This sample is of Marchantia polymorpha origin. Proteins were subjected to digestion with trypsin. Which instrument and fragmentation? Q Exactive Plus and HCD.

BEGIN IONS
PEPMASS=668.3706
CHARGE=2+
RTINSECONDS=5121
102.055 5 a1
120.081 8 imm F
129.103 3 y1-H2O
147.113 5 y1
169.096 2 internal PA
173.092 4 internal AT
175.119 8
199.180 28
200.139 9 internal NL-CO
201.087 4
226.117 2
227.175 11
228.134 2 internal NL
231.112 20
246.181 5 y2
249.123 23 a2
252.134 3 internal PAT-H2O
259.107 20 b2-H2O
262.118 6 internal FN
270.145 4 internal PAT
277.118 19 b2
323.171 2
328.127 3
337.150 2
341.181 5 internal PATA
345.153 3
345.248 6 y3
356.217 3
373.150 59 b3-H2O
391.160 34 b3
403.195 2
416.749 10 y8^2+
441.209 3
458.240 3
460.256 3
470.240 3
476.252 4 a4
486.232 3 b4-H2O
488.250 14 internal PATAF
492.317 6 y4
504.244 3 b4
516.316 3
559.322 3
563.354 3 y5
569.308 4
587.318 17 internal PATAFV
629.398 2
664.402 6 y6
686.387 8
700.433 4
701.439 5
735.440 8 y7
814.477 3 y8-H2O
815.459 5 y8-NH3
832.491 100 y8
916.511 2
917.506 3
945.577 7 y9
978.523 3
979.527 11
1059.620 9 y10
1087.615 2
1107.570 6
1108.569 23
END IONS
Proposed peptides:
1. EFNLPATAFVVK - near certain, 99%
Formula: C64H98N14O17
Calculated mass: 1334.7234 Da
Matched intensity: 70%
Cleavages seen: 10 of 11
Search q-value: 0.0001
Protein match: Uncharacterized protein (AXG93_1658s1030, A0A176WNS5)
Residues: 192-203
Residues whose order the peaks leave open: E1-F2